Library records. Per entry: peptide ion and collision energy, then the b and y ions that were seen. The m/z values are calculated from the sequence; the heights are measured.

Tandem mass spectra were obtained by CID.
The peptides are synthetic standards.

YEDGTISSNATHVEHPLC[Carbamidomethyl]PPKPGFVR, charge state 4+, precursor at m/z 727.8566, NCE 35
211.132 1 y3++
235.147 1 y6+++
274.187 1 y2
288.169 1 y5++
293.113 7 b2
352.216 1 y6++
353.192 1 y9+++
390.887 1 y10+++
408.140 3 b3
421.256 1 y3
423.238 1 y11+++
449.269 3 y8++
465.162 1 b4
468.924 1 y12+++
478.277 1 y4
529.284 2 y9++
547.909 3 b15+++
566.209 2 b5
575.330 3 y5
580.260 1 b16+++
585.826 1 y10++
590.647 1 y15+++
617.955 1 b17+++
624.330 2 y16+++
634.353 5 y11++
638.776 1 b12++
671.299 1 b18+++
679.293 3 b6
686.023 5 y18+++
688.310 2 b13++
702.882 6 y12++
703.425 6 y6
715.034 15 y19+++
752.831 1 b14++
766.325 1 b7
767.403 4 y13++
778.699 1 b21+++
781.739 1 y21+++
800.478 1 y7
811.050 1 b22+++
821.361 1 b15++
830.057 1 b23+++
834.429 1 y23+++
853.357 1 b8
869.887 1 b16++
872.771 100 y24+++
897.531 4 y8
912.103 1 b25+++
915.785 9 y25+++
926.429 1 b17++
935.991 2 y16++
971.509 1 y17++
1038.438 1 b10
1057.561 1 y9
1103.497 1 b20++
1139.485 1 b11
1170.645 1 y10
1172.105 1 y21++
1216.071 1 b22++
1222.629 1 y22++
1244.582 1 b23++
1267.698 1 y11
1276.544 1 b12
1308.653 1 y24++
1367.650 1 b25++
1375.612 1 b13
1404.757 1 y12
1504.655 1 b14

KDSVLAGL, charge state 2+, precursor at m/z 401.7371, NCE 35
132.102 47 y1
189.123 48 y2
244.129 6 b2
260.160 35 y3
272.160 7 b5++
307.679 11 b6++
331.161 8 b3
336.190 44 b7++
373.245 35 y4
430.230 24 b4
472.313 9 y5
543.314 48 b5
559.345 11 y6
614.351 71 b6
671.372 100 b7
674.372 4 y7

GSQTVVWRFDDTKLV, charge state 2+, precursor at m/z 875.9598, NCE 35
273.119 2 b3
359.265 6 y3
374.167 1 b4
419.221 1 y7++
460.313 12 y4
473.235 6 b5
497.272 1 y8++
531.280 2 b9++
572.304 5 b6
575.340 6 y5
590.311 4 y9++
646.307 10 b11++
689.380 3 y11++
690.367 4 y6
696.831 6 b12++
758.383 100 b7
760.878 21 b13++
803.933 12 y13++
817.420 95 b14++
837.435 10 y7
847.449 34 y14++
914.484 6 b8
993.536 8 y8
1061.553 6 b9
1176.580 13 b10
1179.616 8 y9
1278.684 9 y10
1291.607 30 b11
1377.753 3 y11
1392.654 10 b12
1478.800 2 y12
1520.749 1 b13

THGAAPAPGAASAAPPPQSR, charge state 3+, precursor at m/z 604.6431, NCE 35
175.119 1 y1
239.114 1 b2
244.135 1 y4++
262.151 1 y2
292.661 1 y5++
296.135 1 b3
341.188 14 y6++
352.180 1 b8++
367.172 1 b4
376.706 2 y7++
380.690 1 b9++
390.210 1 y3
412.225 1 y8++
416.209 1 b10++
438.210 1 b5
451.728 3 b11++
455.741 1 y9++
487.262 2 y4
491.259 1 y10++
495.244 3 b12++
530.762 14 b13++
555.289 1 y12++
566.281 100 b14++
584.315 3 y5
606.299 1 b7
614.807 1 b15++
663.333 1 b16++
681.368 51 y6
687.860 1 y15++
711.860 1 b17++
723.378 1 y16++
752.405 9 y7
758.897 1 y17++
775.889 1 b18++
787.408 1 y18++
819.405 1 b19++
823.442 1 y8
831.411 1 b10
855.937 1 y19++
902.448 1 b11
910.474 1 y9
981.511 1 y10
989.480 1 b12
1052.548 1 y11
1060.517 1 b13
1131.554 3 b14

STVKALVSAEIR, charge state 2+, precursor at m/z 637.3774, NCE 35
189.087 1 b2
288.155 25 b3
288.203 25 y2
350.224 1 b7++
394.237 1 y7++
416.250 6 b4
417.246 6 y3
429.258 1 b9++
487.287 22 b5
488.283 16 y4
493.779 39 b10++
493.803 39 y9++
543.338 22 y10++
575.315 47 y5
593.861 4 y11++
600.372 21 b6
674.383 52 y6
699.440 20 b7
786.472 5 b8
787.467 69 y7
857.509 3 b9
858.504 100 y8
986.552 32 b10
986.599 32 y9
1085.668 2 y10
1099.636 3 b11
1186.715 1 y11

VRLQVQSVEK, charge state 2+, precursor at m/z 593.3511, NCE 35
256.177 6 b2
276.155 22 y2
298.698 1 b5++
345.195 1 y6++
362.727 3 b6++
369.261 3 b3
375.224 9 y3
406.243 7 b7++
409.224 1 y7++
455.777 1 b8++
462.256 28 y4
497.319 18 b4
520.298 3 b9++
543.817 5 y9++
590.314 1 y5
596.388 4 b5
689.383 12 y6
724.446 52 b6
811.478 30 b7
817.441 6 y7
910.547 100 b8
930.525 25 y8
1039.589 96 b9